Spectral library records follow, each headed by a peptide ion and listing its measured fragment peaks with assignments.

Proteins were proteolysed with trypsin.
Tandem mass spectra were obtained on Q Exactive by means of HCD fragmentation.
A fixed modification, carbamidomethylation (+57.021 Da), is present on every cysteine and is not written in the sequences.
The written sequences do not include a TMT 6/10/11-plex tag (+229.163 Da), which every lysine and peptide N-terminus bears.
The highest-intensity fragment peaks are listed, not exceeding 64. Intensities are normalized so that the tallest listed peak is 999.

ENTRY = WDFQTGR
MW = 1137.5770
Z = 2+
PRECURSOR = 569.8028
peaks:
101.073   192 = imm Q; 102.057   88; 110.073   510; 112.088   139 = imm R-NH3
115.088   116; 116.072   107; 120.082   965 = imm F; 133.045   99
136.077   365; 158.094   410 = y1-NH3; 159.078   59; 159.094   87 = imm W
165.104   57; 172.110   64; 173.151   72; 175.121   413 = y1
176.161   57; 188.162   115; 215.117   70 = y2-NH3; 230.173   999 = tag ion
232.143   119 = y2; 235.110   57; 248.183   148; 267.111   80
309.133   59; 316.166   102 = y3-NH3; 329.241   75; 333.192   83 = y3
343.258   125; 376.279   299; 387.894   55; 388.259   80 = a1
412.577   56; 416.255   77 = b1; 426.211   77; 457.304   93
466.281   67; 478.582   56; 478.915   88; 489.365   93
501.992   59; 520.333   158; 531.282   617 = b2; 547.789   59
600.400   114; 608.321   711 = y5; 643.408   82; 650.357   90 = a3
659.855   73; 678.350   186 = b3; 683.388   101; 695.375   77
717.366   91; 723.347   139 = y6; 747.378   135; 778.413   63 = a4
781.399   121; 806.408   154 = b4; 852.482   66; 980.465   188
981.465   250; 983.478   222; 984.479   235; 988.602   64
Probability correct: 99%

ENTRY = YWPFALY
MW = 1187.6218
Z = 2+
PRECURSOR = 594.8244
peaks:
108.275   20; 123.046   43; 136.077   221 = imm Y; 149.047   33
154.082   23; 157.135   97 = int AL-CO; 165.056   186; 167.057   46
171.217   22; 174.012   21; 182.083   186 = y1; 185.130   25 = int AL
185.275   24; 217.136   45 = int PF-CO; 221.086   40; 230.173   243 = tag ion
233.541   24; 239.097   124; 240.097   30; 245.131   63 = int PF
267.002   40; 268.981   34; 276.165   173; 285.012   249
286.012   162; 287.008   104; 290.163   107; 295.168   56 = y2
299.065   96; 300.064   68; 301.062   50; 316.169   41 = int PFA
324.692   479; 338.688   53; 345.804   26; 355.073   144
357.071   79; 365.243   179 = a1; 393.237   645 = b1; 419.999   41
451.465   28; 535.328   40; 547.313   74; 551.324   207 = a2
579.319   999 = b2; 579.365   45; 676.371   70 = b3; 761.283   26
795.450   129 = a4; 802.558   45; 802.625   38; 821.639   31
823.443   429 = b4; 866.484   101 = a5; 894.480   173 = b5; 1063.799   28
1197.920   28
Probability correct: 99%

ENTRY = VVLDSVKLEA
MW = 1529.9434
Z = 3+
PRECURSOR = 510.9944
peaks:
102.056   69 = imm E; 123.636   18; 155.083   25; 159.115   55 = int SV-CO
167.046   22; 176.161   20; 186.155   21; 187.109   26 = int SV
188.161   19; 201.089   165 = y2-H2O; 213.089   38; 215.141   65 = int LE-CO
229.121   26 = int LD; 230.173   999 = tag ion; 243.137   72 = int LE; 301.248   68 = a1
313.248   48; 315.264   18; 328.257   22; 329.242   212 = b1
330.274   46; 343.259   20; 359.244   20; 376.279   23
386.264   102; 389.759   17; 400.316   46 = a2; 410.973   17
428.311   393 = b2; 443.358   38 = int KL-CO; 457.342   20 = int VK; 471.354   60 = int KL
488.288   18; 513.402   25 = a3; 531.338   21; 541.397   179 = b3
544.372   107 = int SVK; 572.403   24; 577.396   25; 586.401   194
587.356   20; 588.360   33; 591.390   50 = b7-H2O^2; 599.894   21
600.351   30; 600.398   537 = b7^2; 618.371   28; 642.941   24
656.424   387 = b4; 656.939   60 = b8^2; 659.398   51 = int DSVK; 689.445   95 = y4
713.447   18; 725.447   109 = b5-H2O; 743.457   167 = b5; 799.430   20
842.527   39 = b6; 843.542   24; 859.549   55; 902.633   20
960.482   22; 1114.449   18; 1391.568   22; 1417.255   18
Probability correct: 99%